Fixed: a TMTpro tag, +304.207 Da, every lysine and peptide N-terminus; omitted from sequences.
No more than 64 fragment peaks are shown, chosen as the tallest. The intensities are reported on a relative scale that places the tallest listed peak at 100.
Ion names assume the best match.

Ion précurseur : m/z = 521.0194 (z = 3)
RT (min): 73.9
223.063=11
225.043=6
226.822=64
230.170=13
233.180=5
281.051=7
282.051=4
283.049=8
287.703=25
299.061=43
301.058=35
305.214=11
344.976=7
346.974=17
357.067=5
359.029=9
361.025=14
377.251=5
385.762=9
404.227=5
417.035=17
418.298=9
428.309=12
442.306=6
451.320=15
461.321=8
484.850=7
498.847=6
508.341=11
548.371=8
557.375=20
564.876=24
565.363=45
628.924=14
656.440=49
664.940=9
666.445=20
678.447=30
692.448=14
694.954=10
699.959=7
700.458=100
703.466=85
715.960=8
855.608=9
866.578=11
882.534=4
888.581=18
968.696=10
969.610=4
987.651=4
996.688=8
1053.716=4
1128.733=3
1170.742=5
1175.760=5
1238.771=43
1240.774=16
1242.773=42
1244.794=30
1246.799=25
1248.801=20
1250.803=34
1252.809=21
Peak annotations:
656.440,b3-NH3
565.363,y3
678.447,y4
287.703,b2(2+)
557.375,b2-NH3
888.581,y6
451.320,y1
866.578,b5-NH3
305.214,cleaved tag
508.341,y2
968.696,a6
385.762,b4(2+)
418.298,b1
996.688,b6
498.847,b6(2+)
442.306,b5(2+)
377.251,b4-NH3(2+)
1053.716,b7
987.651,y7
Match: LRVPILGGK (very strong, 99%)
Formula: C60[13C]14H131N15[15N]4O16 | Mass error: -0.5 ppm | Protein match: D-amino acid dehydrogenase (dadA, Q6MQY0) | Residues: 266-274 | Residues whose order the peaks leave open: none

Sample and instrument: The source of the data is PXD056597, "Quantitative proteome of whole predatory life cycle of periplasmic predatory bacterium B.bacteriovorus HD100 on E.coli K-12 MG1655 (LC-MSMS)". The biological material was derived from Bdellovibrio bacteriovorus HD100. Experimental condition: strain: HD100 and K-12 MG1655; material: cell pellet; genotype: wild type; medium: Ca/HEPES buffer. Proteolytic enzyme: trypsin. Source instrument: Orbitrap Fusion Lumos.